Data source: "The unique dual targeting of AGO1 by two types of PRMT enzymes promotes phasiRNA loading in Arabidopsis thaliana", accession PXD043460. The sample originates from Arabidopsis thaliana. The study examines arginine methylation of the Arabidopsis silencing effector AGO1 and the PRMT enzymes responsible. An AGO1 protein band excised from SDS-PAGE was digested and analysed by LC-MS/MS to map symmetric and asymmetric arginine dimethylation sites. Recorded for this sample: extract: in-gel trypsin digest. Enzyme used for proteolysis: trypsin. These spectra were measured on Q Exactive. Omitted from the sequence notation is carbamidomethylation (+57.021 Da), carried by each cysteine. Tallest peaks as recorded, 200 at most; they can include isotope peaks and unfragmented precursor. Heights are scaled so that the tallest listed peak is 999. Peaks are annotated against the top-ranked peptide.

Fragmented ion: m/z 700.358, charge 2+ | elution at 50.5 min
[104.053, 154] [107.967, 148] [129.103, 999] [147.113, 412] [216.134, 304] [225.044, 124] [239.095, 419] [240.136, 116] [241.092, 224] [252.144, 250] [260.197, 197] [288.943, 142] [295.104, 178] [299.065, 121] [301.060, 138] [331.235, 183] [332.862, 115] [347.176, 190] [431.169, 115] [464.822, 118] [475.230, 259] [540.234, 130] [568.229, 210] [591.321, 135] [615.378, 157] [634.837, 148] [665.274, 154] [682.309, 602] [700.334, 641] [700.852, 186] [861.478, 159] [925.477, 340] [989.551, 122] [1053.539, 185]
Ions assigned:
ion	m/z
y1 +K	147.113
y2 +L	260.197
y3 +A	331.235
y6 +ANV	615.378
y8 +YM(+15.99)	925.477
y9 +Q	1053.539
y10^2 +K	591.321
y11^2 +S	634.837
b3 +MSK	347.176
b4 +Q	475.230
y1-18	129.103
y8-64	861.478
imm(M)	104.053
Candidate peptides:
1) MSKQYM(+15.99)ANVALK: 99%
Theoretical neutral mass: 1398.6999 Da | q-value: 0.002 | Residues whose order the peaks leave open: Y5-M6, A7-V9